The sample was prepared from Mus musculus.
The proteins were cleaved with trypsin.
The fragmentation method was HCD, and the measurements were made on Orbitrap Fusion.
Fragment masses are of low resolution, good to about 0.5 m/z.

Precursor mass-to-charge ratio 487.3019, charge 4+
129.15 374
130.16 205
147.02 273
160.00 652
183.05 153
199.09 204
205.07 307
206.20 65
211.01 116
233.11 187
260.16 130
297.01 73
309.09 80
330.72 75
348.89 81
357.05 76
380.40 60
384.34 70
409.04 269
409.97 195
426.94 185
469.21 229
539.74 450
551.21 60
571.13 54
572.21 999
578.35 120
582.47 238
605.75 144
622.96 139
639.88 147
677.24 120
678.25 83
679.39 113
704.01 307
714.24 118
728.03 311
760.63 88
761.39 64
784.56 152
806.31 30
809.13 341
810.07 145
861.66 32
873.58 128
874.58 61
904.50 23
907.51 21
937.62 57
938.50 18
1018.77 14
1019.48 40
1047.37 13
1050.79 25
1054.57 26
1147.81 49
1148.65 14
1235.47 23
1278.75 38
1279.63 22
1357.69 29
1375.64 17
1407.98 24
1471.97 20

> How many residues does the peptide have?
17 amino acid residues.

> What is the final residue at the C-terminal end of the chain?
Lysine, K.

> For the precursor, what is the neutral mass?
Applying (m/z − 1.00728) × 4 yields 1945.178 Da.

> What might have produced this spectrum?
MTPPIKDLLPRLTPILK (prob. 99%)

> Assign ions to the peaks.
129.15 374 y1-H2O
130.16 205 unknown
147.02 273 y1
160.00 652 unknown
183.05 153 unknown
199.09 204 unknown
205.07 307 a2
206.20 65 unknown
211.01 116 unknown
233.11 187 b2
260.16 130 y2
297.01 73 unknown
309.09 80 unknown
330.72 75 unknown
348.89 81 unknown
357.05 76 unknown
380.40 60 unknown
384.34 70 unknown
409.04 269 b4-H2O
409.97 195 unknown
426.94 185 y11^3 or b4
469.21 229 y8^2
539.74 450 y14^3
551.21 60 unknown
571.13 54 y5
572.21 999 y15^3
578.35 120 unknown
582.47 238 y10^2
605.75 144 y16^3
622.96 139 b11-H2O^2
639.88 147 y11^2
677.24 120 unknown
678.25 83 unknown
679.39 113 b12-H2O^2
704.01 307 y12^2
714.24 118 unknown
728.03 311 unknown
760.63 88 y13^2
761.39 64 unknown
784.56 152 unknown
806.31 30 unknown
809.13 341 y14^2
810.07 145 unknown
861.66 32 unknown
873.58 128 unknown
874.58 61 unknown
904.50 23 unknown
907.51 21 unknown
937.62 57 y8
938.50 18 y8 M+1
1018.77 14 unknown
1019.48 40 unknown
1047.37 13 unknown
1050.79 25 y9
1054.57 26 unknown
1147.81 49 unknown
1148.65 14 unknown
1235.47 23 unknown
1278.75 38 y11
1279.63 22 y11 M+1
1357.69 29 b12-H2O
1375.64 17 b12
1407.98 24 unknown
1471.97 20 unknown

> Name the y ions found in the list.
y1, y2, y5, y8, y9, y10, y11, y12, y13, y14, y15 and y16.

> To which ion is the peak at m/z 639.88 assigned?
m/z 639.88 = y11^2; the last 11 residues (DLLPRLTPILK), charge 2+.